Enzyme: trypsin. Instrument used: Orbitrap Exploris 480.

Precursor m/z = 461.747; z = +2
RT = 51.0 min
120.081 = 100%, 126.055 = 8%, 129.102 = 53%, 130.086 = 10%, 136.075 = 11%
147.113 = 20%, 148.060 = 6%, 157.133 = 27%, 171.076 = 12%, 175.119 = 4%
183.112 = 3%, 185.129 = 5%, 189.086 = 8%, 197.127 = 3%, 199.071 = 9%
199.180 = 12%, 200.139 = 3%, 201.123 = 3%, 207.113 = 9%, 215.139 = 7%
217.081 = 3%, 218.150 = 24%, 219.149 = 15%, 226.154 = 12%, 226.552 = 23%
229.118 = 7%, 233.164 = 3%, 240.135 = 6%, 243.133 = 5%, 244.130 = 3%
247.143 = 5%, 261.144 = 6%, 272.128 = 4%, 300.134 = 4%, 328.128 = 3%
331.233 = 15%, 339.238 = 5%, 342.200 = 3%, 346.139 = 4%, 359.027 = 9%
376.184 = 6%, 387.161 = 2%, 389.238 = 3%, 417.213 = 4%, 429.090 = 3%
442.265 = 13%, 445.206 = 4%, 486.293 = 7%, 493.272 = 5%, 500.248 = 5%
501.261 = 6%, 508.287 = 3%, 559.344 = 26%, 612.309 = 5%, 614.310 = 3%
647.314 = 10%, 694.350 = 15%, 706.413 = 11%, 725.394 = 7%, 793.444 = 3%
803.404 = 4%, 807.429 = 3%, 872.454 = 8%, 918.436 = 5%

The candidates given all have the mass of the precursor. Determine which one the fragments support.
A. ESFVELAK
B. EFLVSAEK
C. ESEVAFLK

Answer A: ESFVELAK.

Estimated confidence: secure
Annotated peaks: 120.081: imm. F, 129.102: y1-H2O, 130.086: y1-NH3, 147.113: y1, 189.086: a2, 199.071: b2-H2O, 200.139: y2-H2O, 201.123: y2-NH3, 217.081: b2, 218.150: y2, 331.233: y3, 342.200: int(VEL), 346.139: b3-H2O, 376.184: int(FVE), 442.265: y4-H2O, 445.206: b4-H2O, 559.344: y5, 706.413: y6, 793.444: y7